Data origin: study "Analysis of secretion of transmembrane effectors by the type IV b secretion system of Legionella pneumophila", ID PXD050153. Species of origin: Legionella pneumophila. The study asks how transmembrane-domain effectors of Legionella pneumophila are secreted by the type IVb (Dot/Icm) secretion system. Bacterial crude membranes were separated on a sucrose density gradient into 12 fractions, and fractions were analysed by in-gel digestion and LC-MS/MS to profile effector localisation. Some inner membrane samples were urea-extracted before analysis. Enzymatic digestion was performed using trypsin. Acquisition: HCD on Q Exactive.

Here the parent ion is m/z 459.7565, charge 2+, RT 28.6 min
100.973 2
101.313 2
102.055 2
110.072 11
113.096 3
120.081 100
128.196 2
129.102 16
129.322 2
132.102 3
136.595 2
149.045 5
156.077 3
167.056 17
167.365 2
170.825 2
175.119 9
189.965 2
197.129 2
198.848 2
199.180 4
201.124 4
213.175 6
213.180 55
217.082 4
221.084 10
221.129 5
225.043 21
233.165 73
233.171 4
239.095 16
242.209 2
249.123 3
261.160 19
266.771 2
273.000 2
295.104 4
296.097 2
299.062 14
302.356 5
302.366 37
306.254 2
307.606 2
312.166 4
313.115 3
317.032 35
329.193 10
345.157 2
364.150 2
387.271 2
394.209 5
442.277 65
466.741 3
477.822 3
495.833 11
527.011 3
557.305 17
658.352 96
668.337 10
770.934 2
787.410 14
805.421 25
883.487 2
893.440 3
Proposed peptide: LFTDLGPR (prob. 99%)
PTMs: none
Matched intensity: 56%
Bond coverage: 6 of 7
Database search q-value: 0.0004
Protein: Large ribosomal subunit protein bL17 (rplQ, Q5ZYL7)
Organism: Legionella pneumophila
Measured neutral mass: 917.498 Da
What each peak is: 175.12: y1 +R | 329.19: y3 +GP | 442.28: y4 +L | 557.31: y5 +D | 658.35: y6 +T | 805.42: y7 +F | 261.16: b2 +LF | 312.17: y3-NH3 | 787.41: y7-H2O | 394.21: y7-H2O²⁺ | 233.17: a2 | 217.08: internal-TD | 221.13: internal-FT-CO | 249.12: internal-FT | 364.15: internal-FTD | 120.08: imm F